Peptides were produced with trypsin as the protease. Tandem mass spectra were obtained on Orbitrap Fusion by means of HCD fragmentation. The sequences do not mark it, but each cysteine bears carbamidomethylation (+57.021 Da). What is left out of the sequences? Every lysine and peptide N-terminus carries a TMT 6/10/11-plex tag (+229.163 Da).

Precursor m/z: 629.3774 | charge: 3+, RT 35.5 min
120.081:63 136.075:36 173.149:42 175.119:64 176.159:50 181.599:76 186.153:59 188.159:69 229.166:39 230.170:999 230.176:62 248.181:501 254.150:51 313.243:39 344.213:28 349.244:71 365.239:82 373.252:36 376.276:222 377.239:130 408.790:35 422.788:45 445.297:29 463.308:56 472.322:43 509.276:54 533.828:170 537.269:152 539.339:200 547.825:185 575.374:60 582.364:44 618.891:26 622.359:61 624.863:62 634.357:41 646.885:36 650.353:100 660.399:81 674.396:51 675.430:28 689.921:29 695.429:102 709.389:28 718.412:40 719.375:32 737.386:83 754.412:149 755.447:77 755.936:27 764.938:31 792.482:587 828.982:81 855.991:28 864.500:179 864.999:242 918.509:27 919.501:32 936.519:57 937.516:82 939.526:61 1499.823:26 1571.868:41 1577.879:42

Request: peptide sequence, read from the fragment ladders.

Given a precursor m/z of 629.3774 and a charge of 3+, the neutral mass equals 1885.110 Da.

y ladder, read from the C-terminal end, beginning with water plus a proton (19.018):
y1 376.276: +357.258 = K(+229.16)
y2 539.339: +163.063 = Y
y ion 695.429: +156.090 = a gap (could be R, or G + V, in either order)
y ion 792.482: +97.053 = P
Interval from the last y ion to the full peptide (MH+): 1093.64 = an unassigned stretch

b fragments, read from the N-terminus, starting with one proton (1.007):
b1 377.239: +376.232 = F with the terminal +229.16
b2 537.269: +160.030 = C(+57.02)
b3 650.353: +113.084 = L/I
b4 737.386: +87.033 = S

Between the cleavages of b 737.386 and y 792.482, by the precursor mass: 357.26 = K(+229.16)

So far the sequence reads FCLSKP[gap 156.090]YK, with masses in place of the unread parts. Mass does not tell L from I, so L stands for either.

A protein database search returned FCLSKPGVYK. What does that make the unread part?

- GV: calculated 156.090, observed 156.090
Total: 1885.110 Da calculated, 1885.110 Da from the precursor.

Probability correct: 99%
Peak annotations:
immonium F 120.08
immonium Y 136.08
intact tag 230.17
int. PGV 254.15
a1 349.24
y1 376.28
b1 377.24
a2 509.28
b2 537.27
y2 539.34
b5(2+) 547.83
y6(2+) 575.37
y7(2+) 618.89
a3 622.36
b7(2+) 624.86
b3 650.35
b8(2+) 674.40
y8(2+) 675.43
y4 695.43
a4 709.39
int. CLSK 718.41
b4-H2O 719.38
b4 737.39
y9(2+) 755.45
y5 792.48